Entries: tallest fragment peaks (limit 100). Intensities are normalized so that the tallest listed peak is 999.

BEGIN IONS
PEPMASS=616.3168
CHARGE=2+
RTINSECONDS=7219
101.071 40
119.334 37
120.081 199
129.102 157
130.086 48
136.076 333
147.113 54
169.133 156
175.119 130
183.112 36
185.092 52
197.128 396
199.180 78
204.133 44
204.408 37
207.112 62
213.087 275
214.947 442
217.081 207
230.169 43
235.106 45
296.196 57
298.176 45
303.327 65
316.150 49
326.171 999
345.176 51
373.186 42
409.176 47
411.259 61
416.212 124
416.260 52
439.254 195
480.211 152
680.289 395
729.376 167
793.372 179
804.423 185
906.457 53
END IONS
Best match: (+26)-IGELIAEAM(ox)DK
Probability correct: 0.90
Alternatives: -
Mods: an acetaldehyde adduct on the N-terminus and oxidation on M9
Monoisotopic mass: 1230.6166 Da
Share of listed intensity explained: 57%
Cleavages seen: 7 of 10
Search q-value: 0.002
Residues whose order the peaks leave open: I1-G2, A6-E7, M9-D10
Identified fragments: 129.102 y1-H2O | 130.086 y1-NH3 | 147.113 y1 | 169.133 a2 | 197.128 b2 | 298.176 a3 | 326.171 b3 | 345.176 y3-CH4SO | 409.176 y3 | 411.259 a4 | 416.212 y4-CH4SO | 439.254 b4 | 480.211 y4 | 680.289 y6 | 729.376 y7-CH4SO | 793.372 y7 | 906.457 y8

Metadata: organism=Nautilia sp. PV-1. Sample conditions: strain: PV-1; material: cells; genome: NZ_CP026530. The proteins were cleaved with trypsin. Acquisition instrument: Q Exactive HF.